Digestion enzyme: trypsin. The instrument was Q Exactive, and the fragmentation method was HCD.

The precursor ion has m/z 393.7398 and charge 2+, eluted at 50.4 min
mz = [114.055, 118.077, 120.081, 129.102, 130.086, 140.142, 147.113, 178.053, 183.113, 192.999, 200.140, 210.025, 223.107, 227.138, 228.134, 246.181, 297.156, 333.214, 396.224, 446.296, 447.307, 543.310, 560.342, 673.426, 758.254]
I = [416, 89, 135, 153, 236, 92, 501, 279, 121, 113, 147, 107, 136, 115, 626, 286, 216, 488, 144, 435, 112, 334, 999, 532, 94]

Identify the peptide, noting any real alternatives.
{"[Acetyl]-ALNLSVK": "good", "[Acetyl]-ALNISVK": "speculative"}
Mass alone cannot separate the I and L versions.

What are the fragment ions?
b(1)+	114.055
y(1)-H2O+	129.102
y(1)-NH3+	130.086
y(1)+	147.113
int(LN-CO)	200.140
b(2)+	227.138
int(LN)	228.134
y(2)+	246.181
y(3)+	333.214
y(4)+	446.296
y(5)-NH3+	543.310
y(5)+	560.342
y(6)+	673.426

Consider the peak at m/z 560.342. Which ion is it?
m/z 560.342 represents y(5)+, namely the last 5 residues (NLSVK), charge 1+.

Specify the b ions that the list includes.
b1 and b2.

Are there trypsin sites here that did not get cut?
It has none.

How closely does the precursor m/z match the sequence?
Against the calculated m/z of 393.7396, the error is +0.4 ppm.